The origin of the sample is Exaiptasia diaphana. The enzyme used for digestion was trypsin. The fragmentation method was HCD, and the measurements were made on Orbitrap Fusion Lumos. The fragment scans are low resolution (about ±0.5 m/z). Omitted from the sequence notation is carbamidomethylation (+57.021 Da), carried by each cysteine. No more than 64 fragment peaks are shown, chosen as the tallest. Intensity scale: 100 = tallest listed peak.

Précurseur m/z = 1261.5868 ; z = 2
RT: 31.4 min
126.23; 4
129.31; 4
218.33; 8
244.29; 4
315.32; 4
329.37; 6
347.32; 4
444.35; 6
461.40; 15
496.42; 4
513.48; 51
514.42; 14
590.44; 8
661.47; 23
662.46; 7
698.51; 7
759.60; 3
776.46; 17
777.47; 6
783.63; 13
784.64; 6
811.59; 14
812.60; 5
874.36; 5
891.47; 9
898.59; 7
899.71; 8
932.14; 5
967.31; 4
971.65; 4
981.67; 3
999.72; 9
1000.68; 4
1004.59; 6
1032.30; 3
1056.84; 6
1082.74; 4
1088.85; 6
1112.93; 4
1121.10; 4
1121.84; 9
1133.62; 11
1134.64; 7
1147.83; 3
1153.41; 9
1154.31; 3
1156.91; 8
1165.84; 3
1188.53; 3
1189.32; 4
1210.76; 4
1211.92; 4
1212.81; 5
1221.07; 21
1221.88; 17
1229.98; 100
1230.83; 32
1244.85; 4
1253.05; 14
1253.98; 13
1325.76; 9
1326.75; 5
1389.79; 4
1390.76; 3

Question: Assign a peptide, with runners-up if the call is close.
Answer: RKLDGQISTM[Oxidation]QDELDDAENEAK
Reliability: 0.99
Alternatives: n/a

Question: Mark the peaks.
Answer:
218.33: y2
329.37: y3-H2O
347.32: y3
444.35: y4-NH3
461.40: y4
496.42: b4-NH3
513.48: b4
514.42: b4 isotope
590.44: y5
661.47: y6
662.46: y6 isotope
698.51: b6
776.46: y7
777.47: y7 isotope
783.63: a7
811.59: b7
812.60: b7 isotope
891.47: y8
898.59: b8
971.65: a9
981.67: b9-H2O
999.72: b9
1000.68: b9 isotope
1004.59: y9
1133.62: y10
1134.64: y10 isotope
1153.41: b20++
1253.05: precursor-H2O++
1389.79: b12
1390.76: b12 isotope

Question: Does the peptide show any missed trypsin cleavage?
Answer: The missed-cleavage count is 2, with no cut after R1 and K2.